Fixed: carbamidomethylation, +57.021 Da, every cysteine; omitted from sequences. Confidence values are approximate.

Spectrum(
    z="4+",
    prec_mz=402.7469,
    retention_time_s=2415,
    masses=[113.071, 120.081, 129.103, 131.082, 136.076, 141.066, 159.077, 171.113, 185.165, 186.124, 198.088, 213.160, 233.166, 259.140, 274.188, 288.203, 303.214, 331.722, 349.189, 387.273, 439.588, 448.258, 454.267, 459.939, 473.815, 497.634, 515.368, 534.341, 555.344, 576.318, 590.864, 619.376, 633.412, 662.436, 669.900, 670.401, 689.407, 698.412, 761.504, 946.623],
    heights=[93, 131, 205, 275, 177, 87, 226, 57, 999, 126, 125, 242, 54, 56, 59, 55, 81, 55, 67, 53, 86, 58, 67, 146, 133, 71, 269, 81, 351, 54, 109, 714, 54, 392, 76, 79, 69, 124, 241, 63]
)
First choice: VLGTGAYGKVFLVRK
P(correct): 99%
Elemental formula: C76H126N20O18; Monoisotopic mass: 1606.9559 Da; Error: +1.6 ppm; Explained intensity: 84%; Cleavages seen: 10 of 14; Measured neutral mass: 1606.958 Da; Order not shown by the fragments: V1-L2, G8-K9, L12-V13, R14-K15
Interpreted peaks: 303.214 is y2, 515.368 is y4, 662.436 is y5, 331.722 is y5 2+, 761.504 is y6, 946.623 is y8, 473.815 is y8 2+, 555.344 is y9 2+, 590.864 is y10 2+, 619.376 is y11 2+, 669.900 is y12 2+, 698.412 is y13 2+, 213.160 is b2, 129.103 is y1-H2O, 689.407 is y13-H2O 2+, 185.165 is a2, 131.082 is int GT-CO, 141.066 is int GT-H2O, 159.077 is int GT, 171.113 is int LG, 186.124 is int GK, 349.189 is int YGK, 448.258 is int YGKV, 120.081 is imm. F, 136.076 is imm. Y, 670.401 is y12 2+ isotope

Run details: The biological source of the sample is Homo sapiens. Protease used: trypsin. For these spectra the fragmentation method was HCD.